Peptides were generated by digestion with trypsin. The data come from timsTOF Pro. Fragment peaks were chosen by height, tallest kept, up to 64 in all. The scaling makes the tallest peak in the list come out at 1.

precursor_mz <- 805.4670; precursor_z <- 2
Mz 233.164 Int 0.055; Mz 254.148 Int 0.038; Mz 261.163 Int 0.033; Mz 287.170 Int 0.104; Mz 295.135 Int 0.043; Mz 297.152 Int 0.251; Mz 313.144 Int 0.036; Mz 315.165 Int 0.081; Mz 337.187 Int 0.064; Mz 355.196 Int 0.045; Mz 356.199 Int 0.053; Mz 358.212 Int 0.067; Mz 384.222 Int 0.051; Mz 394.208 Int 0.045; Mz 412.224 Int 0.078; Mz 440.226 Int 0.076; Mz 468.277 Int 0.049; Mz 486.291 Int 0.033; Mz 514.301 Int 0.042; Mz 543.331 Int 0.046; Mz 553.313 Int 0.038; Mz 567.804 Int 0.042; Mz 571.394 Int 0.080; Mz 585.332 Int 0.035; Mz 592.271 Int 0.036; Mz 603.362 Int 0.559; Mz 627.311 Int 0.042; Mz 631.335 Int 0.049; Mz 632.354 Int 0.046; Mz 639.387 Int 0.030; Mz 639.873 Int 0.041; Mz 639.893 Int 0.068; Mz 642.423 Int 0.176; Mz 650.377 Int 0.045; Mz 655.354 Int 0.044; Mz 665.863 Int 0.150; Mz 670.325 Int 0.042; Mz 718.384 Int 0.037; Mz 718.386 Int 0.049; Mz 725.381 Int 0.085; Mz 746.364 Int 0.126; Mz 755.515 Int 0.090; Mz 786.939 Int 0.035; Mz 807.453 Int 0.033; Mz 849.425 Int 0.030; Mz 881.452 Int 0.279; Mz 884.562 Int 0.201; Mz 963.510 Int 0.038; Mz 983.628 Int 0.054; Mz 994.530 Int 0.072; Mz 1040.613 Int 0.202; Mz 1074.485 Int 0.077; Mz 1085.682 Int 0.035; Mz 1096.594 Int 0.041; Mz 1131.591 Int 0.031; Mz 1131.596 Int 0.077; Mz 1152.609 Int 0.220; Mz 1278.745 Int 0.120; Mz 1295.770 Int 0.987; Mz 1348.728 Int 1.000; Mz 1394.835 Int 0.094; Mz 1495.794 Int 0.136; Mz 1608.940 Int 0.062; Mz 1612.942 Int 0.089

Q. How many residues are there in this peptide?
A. Number of residues: 16.

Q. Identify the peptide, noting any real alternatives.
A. {"AGSVPNTVELAAVLLR": "99%"}

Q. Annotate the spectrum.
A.
* 287.170 = a4
* 297.152 = b4-H2O
* 315.165 = b4
* 384.222 = a5
* 394.208 = b5-H2O
* 412.224 = b5
* 571.394 = y5
* 627.311 = b7
* 639.387 = y12-H2O²⁺
* 639.873 = y12-NH3²⁺
* 642.423 = y6
* 755.515 = y7
* 884.562 = y8
* 983.628 = y9
* 1278.745 = y12-NH3
* 1295.770 = y12
* 1394.835 = y13

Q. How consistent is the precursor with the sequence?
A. Using the theoretical m/z of 805.4672, one obtains an error of -0.3 ppm.

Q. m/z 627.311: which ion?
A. Peak at m/z 627.311, assigned b7: the first 7 residues (AGSVPNT), charge 1+.

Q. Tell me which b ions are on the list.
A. b4, b5 and b7.